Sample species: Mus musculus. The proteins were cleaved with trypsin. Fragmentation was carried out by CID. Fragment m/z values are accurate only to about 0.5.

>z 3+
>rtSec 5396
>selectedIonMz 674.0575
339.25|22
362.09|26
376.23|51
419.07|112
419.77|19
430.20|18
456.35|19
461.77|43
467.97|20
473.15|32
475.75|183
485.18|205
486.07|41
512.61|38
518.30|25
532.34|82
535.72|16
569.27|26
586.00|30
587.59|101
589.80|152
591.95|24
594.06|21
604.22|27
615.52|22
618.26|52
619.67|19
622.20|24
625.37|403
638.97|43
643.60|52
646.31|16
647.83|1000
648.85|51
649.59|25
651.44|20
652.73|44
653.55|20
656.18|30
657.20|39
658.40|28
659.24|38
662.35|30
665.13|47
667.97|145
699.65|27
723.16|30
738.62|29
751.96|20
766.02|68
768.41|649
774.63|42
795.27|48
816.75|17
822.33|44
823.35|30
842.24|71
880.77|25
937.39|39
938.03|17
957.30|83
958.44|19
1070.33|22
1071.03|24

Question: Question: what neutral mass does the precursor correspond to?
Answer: 2019.151 Da; that is (m/z − 1.00728) times 3.

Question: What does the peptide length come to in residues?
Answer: 13 residues.

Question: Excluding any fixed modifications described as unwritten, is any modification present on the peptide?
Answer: Yes, modified as follows: a TMT 6/10/11-plex tag on the N-terminus and a TMT 6/10/11-plex tag on K9.

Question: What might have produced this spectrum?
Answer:
* [TMT6plex]-NELHNLLDK[TMT6plex]PQLQ | almost certain

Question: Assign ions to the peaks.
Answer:
- 768.41: b9++
- 625.37: b12+++
- 485.18: y4
- 475.75: b6++
- 589.80: b8++
- 667.97: parent-H2O+++
- 419.07: b5++
- 587.59: b11+++
- 957.30: y6
- 532.34: b7++
- 842.24: y5
- 486.07: y4 isotope
- 937.39: b12++
- 473.15: b2
- 586.00: b3
- 723.16: b4
- 880.77: b11++
- 1070.33: y7
- 958.44: y6 isotope

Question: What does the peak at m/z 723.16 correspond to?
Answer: Ion: b4. m/z: 723.16. Corresponds to the first 4 residues (NELH), charge 1+.

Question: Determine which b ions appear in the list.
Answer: b2, b3, b4, b5, b6, b7, b8, b9, b11 and b12.

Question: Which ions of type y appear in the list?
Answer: y4, y5, y6 and y7.